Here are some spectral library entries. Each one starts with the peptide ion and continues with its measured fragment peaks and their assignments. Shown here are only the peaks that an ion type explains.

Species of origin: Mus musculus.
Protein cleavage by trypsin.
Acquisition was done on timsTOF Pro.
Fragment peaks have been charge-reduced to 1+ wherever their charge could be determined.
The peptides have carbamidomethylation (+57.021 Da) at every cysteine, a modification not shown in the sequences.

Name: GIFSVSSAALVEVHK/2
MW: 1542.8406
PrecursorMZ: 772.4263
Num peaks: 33
266.159 3 y2-H2O
284.170 7 y2
316.164 5 FSV-H2O internal
318.179 8 b3
334.174 3 FSV internal
383.239 8 y3
387.201 22 b4-H2O
405.212 14 b4
421.206 4 FSVS internal
476.284 8 a5
486.269 18 b5-H2O
504.280 5 b5
570.322 3 y11++
573.302 6 b6-H2O
591.314 5 b6
593.333 3 y5-H2O
611.349 21 y5
660.331 4 b7-H2O
724.433 23 y6
731.370 4 b8-H2O
795.470 33 y7
802.408 3 b9-H2O
820.417 3 b9
866.506 28 y8
933.499 3 b10
953.539 40 y9
1022.555 20 y10-H2O
1040.571 100 y10
1139.638 15 y11
1226.671 30 y12
1355.724 7 y13-H2O
1373.740 35 y13
1543.843 54 p
Estimated probability: 99%